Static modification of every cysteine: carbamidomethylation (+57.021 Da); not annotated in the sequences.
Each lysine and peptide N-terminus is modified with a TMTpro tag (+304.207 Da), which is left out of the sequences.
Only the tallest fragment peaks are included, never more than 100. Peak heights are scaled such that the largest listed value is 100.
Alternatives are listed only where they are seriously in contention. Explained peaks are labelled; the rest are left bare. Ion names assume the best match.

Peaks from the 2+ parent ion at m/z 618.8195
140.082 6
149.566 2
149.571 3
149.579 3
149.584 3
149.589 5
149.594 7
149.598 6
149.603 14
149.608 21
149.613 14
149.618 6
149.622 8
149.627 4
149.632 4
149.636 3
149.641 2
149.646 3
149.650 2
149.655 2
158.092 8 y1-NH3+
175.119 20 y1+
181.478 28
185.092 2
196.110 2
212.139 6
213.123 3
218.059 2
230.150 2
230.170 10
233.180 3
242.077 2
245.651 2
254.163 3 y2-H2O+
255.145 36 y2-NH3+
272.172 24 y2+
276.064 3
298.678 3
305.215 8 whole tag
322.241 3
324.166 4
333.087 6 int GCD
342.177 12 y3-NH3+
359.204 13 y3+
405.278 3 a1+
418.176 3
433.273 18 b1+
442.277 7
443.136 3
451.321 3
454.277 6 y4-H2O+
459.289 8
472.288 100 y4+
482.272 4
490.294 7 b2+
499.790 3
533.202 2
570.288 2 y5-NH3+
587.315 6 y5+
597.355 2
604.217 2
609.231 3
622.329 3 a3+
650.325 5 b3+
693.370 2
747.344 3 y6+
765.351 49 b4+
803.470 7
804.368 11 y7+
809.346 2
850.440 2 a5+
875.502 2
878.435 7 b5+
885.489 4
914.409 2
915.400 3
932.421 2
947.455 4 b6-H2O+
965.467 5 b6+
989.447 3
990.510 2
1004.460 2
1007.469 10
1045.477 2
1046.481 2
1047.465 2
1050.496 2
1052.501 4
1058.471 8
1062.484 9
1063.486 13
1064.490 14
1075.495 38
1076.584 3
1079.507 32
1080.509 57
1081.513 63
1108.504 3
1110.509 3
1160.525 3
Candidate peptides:
* QGCDISPR: high, 99%
Mods: only the fixed ones; Calculated monoisotopic mass: 1235.6253 Da; Intensity explained: 40%; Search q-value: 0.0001; Measured neutral mass: 1235.624 Da

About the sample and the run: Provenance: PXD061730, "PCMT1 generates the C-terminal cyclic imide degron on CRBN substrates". The study's record names Homo sapiens and Mus musculus. Experimental condition: run type: fraction series; material: hippocampus; tmt channels: wild type and Crbn knockout mice (4 each); fraction: 14. Enzyme used for proteolysis: trypsin. Fragmentation by HCD; spectra measured on Orbitrap Eclipse.